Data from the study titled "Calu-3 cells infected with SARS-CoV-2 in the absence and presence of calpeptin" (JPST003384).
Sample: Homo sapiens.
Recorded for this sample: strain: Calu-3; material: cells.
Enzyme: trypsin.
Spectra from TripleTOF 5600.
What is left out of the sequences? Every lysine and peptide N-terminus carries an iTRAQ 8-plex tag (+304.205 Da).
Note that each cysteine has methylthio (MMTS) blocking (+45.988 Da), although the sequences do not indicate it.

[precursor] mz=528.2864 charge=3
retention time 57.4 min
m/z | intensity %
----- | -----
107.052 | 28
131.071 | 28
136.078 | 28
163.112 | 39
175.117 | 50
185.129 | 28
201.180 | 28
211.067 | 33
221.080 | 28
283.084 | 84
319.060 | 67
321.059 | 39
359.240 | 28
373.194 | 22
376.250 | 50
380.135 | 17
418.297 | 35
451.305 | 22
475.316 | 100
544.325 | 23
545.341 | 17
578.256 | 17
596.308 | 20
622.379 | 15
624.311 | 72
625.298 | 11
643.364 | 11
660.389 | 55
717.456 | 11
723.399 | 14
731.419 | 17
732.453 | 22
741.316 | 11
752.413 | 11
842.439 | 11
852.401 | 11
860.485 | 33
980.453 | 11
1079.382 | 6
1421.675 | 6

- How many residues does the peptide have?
  The peptide is 12 residues long.

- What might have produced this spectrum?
  AVCVEAGMIALR, 0.99

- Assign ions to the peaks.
  175.117 (y1) | 359.240 (y3) | 376.250 (b1) | 475.316 (b2) | 596.308 (a3) | 624.311 (b3) | 643.364 (y6-NH3) | 660.389 (y6) | 731.419 (y7) | 842.439 (y8-H2O)